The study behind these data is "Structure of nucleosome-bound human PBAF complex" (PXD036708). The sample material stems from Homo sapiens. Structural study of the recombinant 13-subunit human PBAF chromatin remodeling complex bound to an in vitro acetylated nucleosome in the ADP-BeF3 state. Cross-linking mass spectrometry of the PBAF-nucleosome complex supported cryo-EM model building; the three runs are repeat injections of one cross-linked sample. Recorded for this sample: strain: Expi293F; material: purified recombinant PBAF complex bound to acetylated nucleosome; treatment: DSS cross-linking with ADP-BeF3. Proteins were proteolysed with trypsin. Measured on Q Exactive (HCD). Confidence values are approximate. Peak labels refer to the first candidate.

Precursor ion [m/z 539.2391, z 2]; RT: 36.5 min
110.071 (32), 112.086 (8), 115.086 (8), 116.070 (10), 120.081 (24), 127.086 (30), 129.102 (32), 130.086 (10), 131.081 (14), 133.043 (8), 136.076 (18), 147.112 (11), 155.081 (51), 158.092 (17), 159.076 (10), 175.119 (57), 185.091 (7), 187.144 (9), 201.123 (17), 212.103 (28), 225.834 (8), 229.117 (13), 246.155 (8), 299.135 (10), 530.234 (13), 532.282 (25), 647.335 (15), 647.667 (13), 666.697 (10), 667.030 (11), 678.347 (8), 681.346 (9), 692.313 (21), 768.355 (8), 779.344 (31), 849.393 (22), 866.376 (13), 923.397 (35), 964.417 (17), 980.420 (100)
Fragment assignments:
  112.09 immonium R-NH3
  127.09 a_2
  131.08 internal-GT-CO
  133.04 immonium C(cam)
  155.08 b_2
  158.09 y_1-NH3
  159.08 internal-GT
  175.12 y_1
  212.10 b_3
  246.16 y_2
  299.14 b_4
  530.23 prec-H2O++
  532.28 y_5
  692.31 y_6
  779.34 y_7
  866.38 y_8
  923.40 y_9
  980.42 y_10
Top hit: PGGSSC[Carbamidomethyl]GTQAR
Certainty: almost certain, 99%
Calculated monoisotopic mass: 1076.4669 Da | Backbone bonds with an ion: 8 of 10 | From protein: Heat shock 70 kDa protein 6 (HSPA6, P17066) | Residues: 619-629 | Observed mass: 1076.464 Da | Specificity: one end was not made by the enzyme | Residues whose order the peaks leave open: G7-Q9